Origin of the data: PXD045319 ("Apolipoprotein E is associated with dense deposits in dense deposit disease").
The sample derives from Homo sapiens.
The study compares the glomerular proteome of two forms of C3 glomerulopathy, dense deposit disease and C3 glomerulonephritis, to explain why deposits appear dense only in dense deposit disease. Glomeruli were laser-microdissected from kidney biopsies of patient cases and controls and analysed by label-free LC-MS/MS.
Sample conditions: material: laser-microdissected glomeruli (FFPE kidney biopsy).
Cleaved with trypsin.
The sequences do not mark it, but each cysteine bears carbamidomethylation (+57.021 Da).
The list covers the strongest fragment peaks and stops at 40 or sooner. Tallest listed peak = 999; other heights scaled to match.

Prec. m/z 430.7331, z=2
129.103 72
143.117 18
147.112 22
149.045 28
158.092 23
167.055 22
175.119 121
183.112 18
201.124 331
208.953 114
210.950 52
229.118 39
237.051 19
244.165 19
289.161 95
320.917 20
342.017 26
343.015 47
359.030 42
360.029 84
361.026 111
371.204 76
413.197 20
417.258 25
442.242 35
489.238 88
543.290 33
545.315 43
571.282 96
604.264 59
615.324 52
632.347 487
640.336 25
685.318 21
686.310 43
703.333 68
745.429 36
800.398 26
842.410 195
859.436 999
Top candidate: DISQNKR
Posterior probability: 0.99
Precursor mass error: +0.5 ppm | Matched intensity: 31% | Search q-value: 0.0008 | Neutral mass: 859.452 Da | Residues the ladder does not order: N5-K6
Matched peaks:
158.09	y1-NH3
175.12	y1
201.12	a2
229.12	b2
417.26	y3
545.32	y4
615.32	y5-NH3
632.35	y5
745.43	y6
Looks chimeric with: RVDAENR, charge 2, m/z 430.22; its peaks: y2 289.16, b3 371.20, b4 442.24, y4 489.24, b5 571.28, y5 604.26, y6 703.33